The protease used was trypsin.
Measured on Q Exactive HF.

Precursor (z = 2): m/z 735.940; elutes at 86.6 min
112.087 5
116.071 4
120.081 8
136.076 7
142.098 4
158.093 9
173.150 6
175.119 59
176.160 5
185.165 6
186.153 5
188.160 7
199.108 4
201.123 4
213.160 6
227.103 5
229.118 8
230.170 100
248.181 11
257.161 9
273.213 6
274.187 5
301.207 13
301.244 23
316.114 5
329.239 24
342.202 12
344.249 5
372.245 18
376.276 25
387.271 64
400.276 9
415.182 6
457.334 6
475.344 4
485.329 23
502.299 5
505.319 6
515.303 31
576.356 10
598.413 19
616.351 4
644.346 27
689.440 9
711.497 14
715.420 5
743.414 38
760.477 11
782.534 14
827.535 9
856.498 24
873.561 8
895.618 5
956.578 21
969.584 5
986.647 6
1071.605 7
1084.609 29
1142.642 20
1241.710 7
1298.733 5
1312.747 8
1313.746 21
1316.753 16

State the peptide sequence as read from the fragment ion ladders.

For the precursor at m/z 735.940 in charge state 2+, the neutral mass is 1469.865 Da.

y ladder, starting at 19.018 for water plus a proton, read from the C-terminus:
y1 175.119: +156.101 = R
y2 274.187: +99.068 = V
y3 387.271: +113.084 = L/I
y4 502.299: +115.028 = D
y 827.535: +325.236 = unidentified residues
y 956.578: +129.043 = E
y 1071.605: +115.027 = D
y 1142.642: +71.037 = A
Between the last y ion and the whole peptide (MH+): 328.23 = V with the terminal +229.16

Starting from a proton (1.007), the b series reads from the N-terminus:
b1 329.239: +328.232 = V with the terminal +229.16
b2 400.276: +71.037 = A
b3 515.303: +115.027 = D
b4 644.346: +129.043 = E
b5 743.414: +99.068 = V
b6 856.498: +113.084 = L/I
b7 969.584: +113.086 = L/I
b8 1084.609: +115.025 = D
Beyond the last b ion, up to the whole peptide (MH+, less water): 368.25 = unidentified residues

matched_peptide = (+229.16)-VADEVLLDLVR; calculated_mass = 1469.866 Da. The masses do not tell L from I, so that choice is not read from the ladders.

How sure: 99%
What each peak is: y1+ at 175.119; y2+ at 274.187; y3+ at 387.271; y4+ at 502.299; y7+ at 827.535; y8+ at 956.578; y9+ at 1071.605; y10+ at 1142.642; b1+ at 329.239; b2+ at 400.276; b3+ at 515.303; b4+ at 644.346; b5+ at 743.414; b6+ at 856.498; b7+ at 969.584; b8+ at 1084.609; y1-NH3+ at 158.093; y2-NH3+ at 257.161; a1+ at 301.244; a4+ at 616.351; a5+ at 715.420; internal-VL-CO at 185.165; internal-EV-CO at 201.123; internal-VL at 213.160; internal-EV at 229.118; internal-ADE at 316.114; internal-EVL at 342.202; internal-ADEV at 415.182; imm(R-NH3) at 112.087; whole tag at 230.170